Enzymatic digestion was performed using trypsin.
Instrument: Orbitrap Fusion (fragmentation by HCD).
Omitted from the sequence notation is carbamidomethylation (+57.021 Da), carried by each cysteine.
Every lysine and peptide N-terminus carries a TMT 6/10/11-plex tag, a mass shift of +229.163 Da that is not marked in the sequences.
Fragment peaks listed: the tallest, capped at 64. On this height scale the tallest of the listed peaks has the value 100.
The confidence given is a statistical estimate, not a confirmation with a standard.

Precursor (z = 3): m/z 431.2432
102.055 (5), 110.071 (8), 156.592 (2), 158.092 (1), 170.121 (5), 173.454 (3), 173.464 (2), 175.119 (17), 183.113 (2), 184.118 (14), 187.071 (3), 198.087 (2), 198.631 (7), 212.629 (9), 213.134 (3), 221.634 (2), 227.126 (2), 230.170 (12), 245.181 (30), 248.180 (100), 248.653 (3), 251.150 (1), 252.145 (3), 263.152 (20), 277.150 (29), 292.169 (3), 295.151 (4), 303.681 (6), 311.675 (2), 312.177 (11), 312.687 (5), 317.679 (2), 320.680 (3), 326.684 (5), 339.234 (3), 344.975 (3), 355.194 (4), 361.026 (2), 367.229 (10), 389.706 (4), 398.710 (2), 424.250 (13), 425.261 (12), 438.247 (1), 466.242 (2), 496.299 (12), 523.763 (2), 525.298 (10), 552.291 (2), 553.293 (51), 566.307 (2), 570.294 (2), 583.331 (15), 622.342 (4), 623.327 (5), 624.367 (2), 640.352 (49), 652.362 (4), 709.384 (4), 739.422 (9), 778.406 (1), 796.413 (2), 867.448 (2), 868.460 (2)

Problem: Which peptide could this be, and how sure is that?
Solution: HGEVGSALHR
Assignment confidence: 0.99
Alternatives: none close

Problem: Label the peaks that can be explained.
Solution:
ion	m/z
imm E	102.055
imm H	110.071
y2²⁺	156.592
y1-NH3	158.092
y1	175.119
b1²⁺	184.118
GE internal	187.071
b2²⁺	212.629
y3²⁺	213.134
cleaved tag	230.170
y4²⁺	248.653
LH internal	251.150
b3²⁺	277.150
y5²⁺	292.169
y2-NH3	295.151
y6-H2O²⁺	311.675
y2	312.177
b4-H2O²⁺	317.679
y6²⁺	320.680
b4²⁺	326.684
a1	339.234
b5²⁺	355.194
b1	367.229
b6-H2O²⁺	389.706
b6²⁺	398.710
b2	424.250
y3	425.261
y4	496.299
a3	525.298
b3	553.293
y5-NH3	566.307
y5	583.331
y6-H2O	622.342
y6-NH3	623.327
a4	624.367
y6	640.352
b4	652.362
b5	709.384
y7	739.422
b6-H2O	778.406
b6	796.413
b7	867.448
y8	868.460